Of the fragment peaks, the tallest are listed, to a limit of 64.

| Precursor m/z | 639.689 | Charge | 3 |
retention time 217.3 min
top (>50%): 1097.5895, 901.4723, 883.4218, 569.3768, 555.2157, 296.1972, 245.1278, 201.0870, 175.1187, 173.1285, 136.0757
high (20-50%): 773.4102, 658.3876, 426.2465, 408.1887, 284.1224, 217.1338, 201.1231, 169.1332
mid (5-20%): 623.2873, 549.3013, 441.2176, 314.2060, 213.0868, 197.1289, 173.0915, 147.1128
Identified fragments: 175.1187 -> y1; 658.3876 -> y5; 773.4102 -> y6; 901.4723 -> y7; 1097.5895 -> y9; 549.3013 -> y9++; 201.1231 -> b2; 314.2060 -> b3; 296.1972 -> b3-H2O; 173.1285 -> a2; 169.1332 -> int. VP-CO; 197.1289 -> int. VP; 217.1338 -> int. PF-CO; 245.1278 -> int. PF; 408.1887 -> int. PFY; 136.0757 -> imm Y
ID: LSIVPFYPVQDQILER (prob. 0.90)
Modifications: none
Molecular formula: C90H141N21O25
Calculated monoisotopic mass: 1916.0407 Da
Share of listed intensity explained: 66%
Cleavages seen: 7 of 15
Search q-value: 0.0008
Measured neutral mass: 1916.045 Da

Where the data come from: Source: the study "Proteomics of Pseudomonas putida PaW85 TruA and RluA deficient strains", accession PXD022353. Sample origin: Pseudomonas putida KT2440. The sample: strain: PaW85 (KT2440 isogenic); material: whole cells; genotype: wild type; medium: M9 glucose + casamino acids; time: mid-log phase. Protease used: trypsin. The instrument used was LTQ Orbitrap XL.